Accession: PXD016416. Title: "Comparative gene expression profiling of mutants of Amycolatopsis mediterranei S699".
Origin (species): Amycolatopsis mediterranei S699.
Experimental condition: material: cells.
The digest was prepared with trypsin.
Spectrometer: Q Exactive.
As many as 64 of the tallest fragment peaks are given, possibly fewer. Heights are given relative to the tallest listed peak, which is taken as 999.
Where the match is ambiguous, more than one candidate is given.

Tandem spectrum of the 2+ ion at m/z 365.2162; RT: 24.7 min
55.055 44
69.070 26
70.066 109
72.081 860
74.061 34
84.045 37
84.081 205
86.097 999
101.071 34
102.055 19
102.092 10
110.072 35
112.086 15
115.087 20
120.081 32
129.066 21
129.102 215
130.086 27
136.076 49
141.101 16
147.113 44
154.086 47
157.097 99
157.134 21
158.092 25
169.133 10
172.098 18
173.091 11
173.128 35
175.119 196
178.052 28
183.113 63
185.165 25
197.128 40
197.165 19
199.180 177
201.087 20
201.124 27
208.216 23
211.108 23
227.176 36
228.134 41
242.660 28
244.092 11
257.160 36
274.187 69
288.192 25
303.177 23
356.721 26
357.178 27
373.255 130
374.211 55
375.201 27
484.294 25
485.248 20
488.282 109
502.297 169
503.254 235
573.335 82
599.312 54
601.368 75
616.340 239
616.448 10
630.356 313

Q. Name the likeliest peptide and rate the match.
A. VGAEVVR (confidence 0.99)

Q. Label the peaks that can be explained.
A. 72.081 (imm. V), 630.356 (y6), 129.102 (a2), 175.119 (y1), 502.297 (y4), 373.255 (y3), 157.097 (b2), 573.335 (y5), 274.187 (y2), 228.134 (b3), 84.045 (imm. E-H2O), 257.160 (y2-NH3), 101.071 (int(GA-CO)), 357.178 (b4), 158.092 (y1-NH3), 129.066 (int(GA)), 201.087 (int(AE)), 102.055 (imm. E), 112.086 (imm. R-NH3), 173.091 (int(AE-CO))